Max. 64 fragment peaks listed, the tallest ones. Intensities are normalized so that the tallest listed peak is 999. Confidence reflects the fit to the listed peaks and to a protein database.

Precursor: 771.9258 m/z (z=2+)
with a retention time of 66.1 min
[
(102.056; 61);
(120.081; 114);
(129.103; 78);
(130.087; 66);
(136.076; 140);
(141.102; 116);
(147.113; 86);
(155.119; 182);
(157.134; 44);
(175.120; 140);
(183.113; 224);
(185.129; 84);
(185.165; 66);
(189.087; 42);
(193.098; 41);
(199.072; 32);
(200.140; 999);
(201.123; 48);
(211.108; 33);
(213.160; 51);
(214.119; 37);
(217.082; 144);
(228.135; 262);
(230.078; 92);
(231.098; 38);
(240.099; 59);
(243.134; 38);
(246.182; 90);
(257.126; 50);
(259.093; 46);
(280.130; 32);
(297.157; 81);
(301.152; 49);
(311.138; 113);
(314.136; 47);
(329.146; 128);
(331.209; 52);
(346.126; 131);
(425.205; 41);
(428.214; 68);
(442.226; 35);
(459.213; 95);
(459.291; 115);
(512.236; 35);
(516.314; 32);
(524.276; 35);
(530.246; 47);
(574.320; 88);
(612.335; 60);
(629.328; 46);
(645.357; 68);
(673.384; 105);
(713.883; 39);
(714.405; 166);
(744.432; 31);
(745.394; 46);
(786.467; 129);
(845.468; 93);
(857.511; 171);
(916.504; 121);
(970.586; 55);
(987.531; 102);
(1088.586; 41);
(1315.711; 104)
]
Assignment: NISEELALVDNVVK
P(correct): 99%
PTMs: none | Precursor error: +4.5 ppm | Matched intensity: 47% | Backbone bonds with an ion: 9 of 13 | Measured neutral mass: 1541.837 Da
What each peak is:
[
(102.056; 61) imm E;
(120.081; 114) ?;
(129.103; 78) y1-H2O;
(130.087; 66) y1-NH3;
(136.076; 140) ?;
(141.102; 116) ?;
(147.113; 86) y1;
(155.119; 182) ?;
(157.134; 44) ?;
(175.120; 140) ?;
(183.113; 224) ?;
(185.129; 84) ?;
(185.165; 66) ?;
(189.087; 42) ?;
(193.098; 41) ?;
(199.072; 32) ?;
(200.140; 999) a2;
(201.123; 48) ?;
(211.108; 33) b2-NH3;
(213.160; 51) ?;
(214.119; 37) ?;
(217.082; 144) ?;
(228.135; 262) b2;
(230.078; 92) ?;
(231.098; 38) ?;
(240.099; 59) ?;
(243.134; 38) ?;
(246.182; 90) y2;
(257.126; 50) ?;
(259.093; 46) ?;
(280.130; 32) ?;
(297.157; 81) b3-H2O;
(301.152; 49) ?;
(311.138; 113) ?;
(314.136; 47) ?;
(329.146; 128) internal-VDN;
(331.209; 52) ?;
(346.126; 131) internal-SEE;
(425.205; 41) ?;
(428.214; 68) internal-VDNV;
(442.226; 35) ?;
(459.213; 95) ?;
(459.291; 115) y4;
(512.236; 35) ?;
(516.314; 32) ?;
(524.276; 35) ?;
(530.246; 47) ?;
(574.320; 88) y5;
(612.335; 60) ?;
(629.328; 46) ?;
(645.357; 68) ?;
(673.384; 105) y6;
(713.883; 39) ?;
(714.405; 166) ?;
(744.432; 31) ?;
(745.394; 46) ?;
(786.467; 129) y7;
(845.468; 93) ?;
(857.511; 171) y8;
(916.504; 121) ?;
(970.586; 55) y9;
(987.531; 102) ?;
(1088.586; 41) ?;
(1315.711; 104) y12
]
Another precursor seems to contribute: QQALTQAASVTETAATVEEIVR, charge 3, m/z 772.74; its peaks: 175.120: y1, 257.126: b2, 516.314: y4, 645.357: y5, 845.468: y7, 916.504: y8

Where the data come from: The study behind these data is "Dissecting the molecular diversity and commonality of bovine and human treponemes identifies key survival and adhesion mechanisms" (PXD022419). Conditions of this sample: material: cell pellet. Digestion was done with trypsin. What were the spectra measured on? Q Exactive.